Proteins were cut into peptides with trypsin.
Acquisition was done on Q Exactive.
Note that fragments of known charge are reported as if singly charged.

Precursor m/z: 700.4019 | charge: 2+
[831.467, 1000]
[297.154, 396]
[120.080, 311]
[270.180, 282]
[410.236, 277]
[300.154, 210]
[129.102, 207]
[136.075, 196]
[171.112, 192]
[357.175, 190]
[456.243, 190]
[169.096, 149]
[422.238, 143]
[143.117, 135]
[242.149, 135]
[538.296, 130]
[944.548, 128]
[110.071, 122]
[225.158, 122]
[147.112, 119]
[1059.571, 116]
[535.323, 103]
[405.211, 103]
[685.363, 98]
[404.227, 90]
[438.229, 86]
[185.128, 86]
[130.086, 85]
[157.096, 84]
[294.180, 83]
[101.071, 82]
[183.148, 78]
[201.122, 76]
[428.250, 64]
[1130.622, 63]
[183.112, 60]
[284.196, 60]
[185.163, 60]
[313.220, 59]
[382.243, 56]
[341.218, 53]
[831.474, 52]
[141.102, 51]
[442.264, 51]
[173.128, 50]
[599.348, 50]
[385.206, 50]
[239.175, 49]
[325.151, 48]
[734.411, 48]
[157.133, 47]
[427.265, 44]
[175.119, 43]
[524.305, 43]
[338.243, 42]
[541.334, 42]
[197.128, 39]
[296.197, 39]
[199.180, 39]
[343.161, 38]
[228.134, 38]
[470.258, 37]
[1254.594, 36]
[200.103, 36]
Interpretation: VGLADIPAQIQFK
How sure: confident
Modifications: none | Neutral mass: 1398.789 Da | Order taken from the database: V1-G2, A8-Q9
Fragment assignments:
ion	m/z
y1 +K	147.112
y2 +F	294.180
y3 +Q	422.238
y4 +I	535.323
y6 +AQ	734.411
y7 +P	831.474
y8 +I	944.548
y9 +D	1059.571
y10 +A	1130.622
b2 +VG	157.096
b3 +L	270.180
b4 +A	341.218
b5 +D	456.243
y1-NH3	130.086
y3-H2O	404.227
y3-NH3	405.211
b5-H2O	438.229
a2	129.102
a4	313.220
a5	428.250
internal GLA	242.149
internal PAQ	297.154
internal LAD	300.154
internal GLAD	357.175
internal IPAQ	410.236
internal PAQIQ	538.296
internal PAQIQF	685.363
immonium Q	101.071
immonium F	120.080